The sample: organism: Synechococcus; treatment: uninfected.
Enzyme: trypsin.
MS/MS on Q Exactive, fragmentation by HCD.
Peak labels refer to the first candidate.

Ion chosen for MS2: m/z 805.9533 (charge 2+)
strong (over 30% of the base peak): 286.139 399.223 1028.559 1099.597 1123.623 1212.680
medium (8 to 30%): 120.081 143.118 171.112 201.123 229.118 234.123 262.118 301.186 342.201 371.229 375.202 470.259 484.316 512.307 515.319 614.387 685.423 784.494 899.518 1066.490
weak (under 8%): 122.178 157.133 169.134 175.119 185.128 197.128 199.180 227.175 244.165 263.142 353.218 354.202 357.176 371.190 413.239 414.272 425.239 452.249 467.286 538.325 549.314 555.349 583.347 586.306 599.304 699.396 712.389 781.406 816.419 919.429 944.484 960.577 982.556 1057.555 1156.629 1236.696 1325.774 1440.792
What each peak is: y2 at 244.165; y3 at 301.186; y4 at 414.272; y5 at 515.319; y6 at 614.387; y7 at 685.423; y8 at 784.494; y9 at 899.518; y10 at 1028.559; y11 at 1099.597; y12 at 1212.680; y13 at 1325.774; y14 at 1440.792; b2 at 171.112; b3 at 286.139; b4 at 399.223; b5 at 512.307; b6 at 583.347; b7 at 712.389; a2 at 143.118; a4 at 371.229; a6 at 555.349; int(LA-CO) at 157.133; int(LA) at 185.128; int(IL-CO) at 199.180; int(VT) at 201.123; int(IL) at 227.175; int(ID) at 229.118; int(IDI) at 342.201; int(DILA) at 413.239
Hits:
#1 GIDILAES[Formyl]VAVTLGPK, 90%
Modifications: formylation on S8
Theoretical neutral mass: 1609.8927 Da
Cleavages seen: 13 of 15
Neutral mass: 1609.892 Da
Order taken from the database: G1-I2, P15-K16